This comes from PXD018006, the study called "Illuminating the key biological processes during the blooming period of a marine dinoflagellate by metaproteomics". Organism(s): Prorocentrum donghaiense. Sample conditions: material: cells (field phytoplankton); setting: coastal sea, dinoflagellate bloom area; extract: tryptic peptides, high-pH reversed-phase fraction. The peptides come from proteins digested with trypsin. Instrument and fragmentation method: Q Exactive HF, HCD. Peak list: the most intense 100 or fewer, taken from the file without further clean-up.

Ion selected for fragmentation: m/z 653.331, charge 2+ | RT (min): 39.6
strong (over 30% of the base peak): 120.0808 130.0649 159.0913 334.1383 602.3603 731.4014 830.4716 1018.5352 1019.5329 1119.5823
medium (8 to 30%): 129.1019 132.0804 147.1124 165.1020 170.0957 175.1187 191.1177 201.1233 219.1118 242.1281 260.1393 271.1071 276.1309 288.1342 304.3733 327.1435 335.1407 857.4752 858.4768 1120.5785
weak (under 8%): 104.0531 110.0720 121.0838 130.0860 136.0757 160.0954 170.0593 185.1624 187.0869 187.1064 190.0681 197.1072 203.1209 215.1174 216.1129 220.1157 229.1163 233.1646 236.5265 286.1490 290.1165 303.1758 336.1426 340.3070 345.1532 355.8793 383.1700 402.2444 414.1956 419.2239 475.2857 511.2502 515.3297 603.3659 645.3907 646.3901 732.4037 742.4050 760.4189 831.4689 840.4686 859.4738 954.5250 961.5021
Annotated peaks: 175.1187 = y1 +R, 303.1758 = y2 +Q, 402.2444 = y3 +V, 515.3297 = y4 +L, 602.3603 = y5 +S, 731.4014 = y6 +E, 830.4716 = y7 +V, 961.5021 = y8 +M, 1018.5352 = y9 +G, 1119.5823 = y10 +T, 288.1342 = b2 +WT, 345.1532 = b3 +G, 286.1490 = y2-NH3, 327.1435 = b3-H2O, 260.1393 = a2, 201.1233 = internal-SL, 229.1163 = internal-VE, 290.1165 = internal-TGM, 104.0531 = imm(M), 159.0913 = imm(W), 160.0954 = imm(W) iso1, 603.3659 = y5 iso1, 732.4037 = y6 iso1, 831.4689 = y7 iso1, 1019.5329 = y9 iso1, 1120.5785 = y10 iso1
Best candidate: WTGMVESLVQR
Confidence: 99%
Formula: C57H92N16O17S; Cleavages seen: 10 of 10; Precursor neutral mass: 1304.647 Da; Order not fixed by the main ion series: none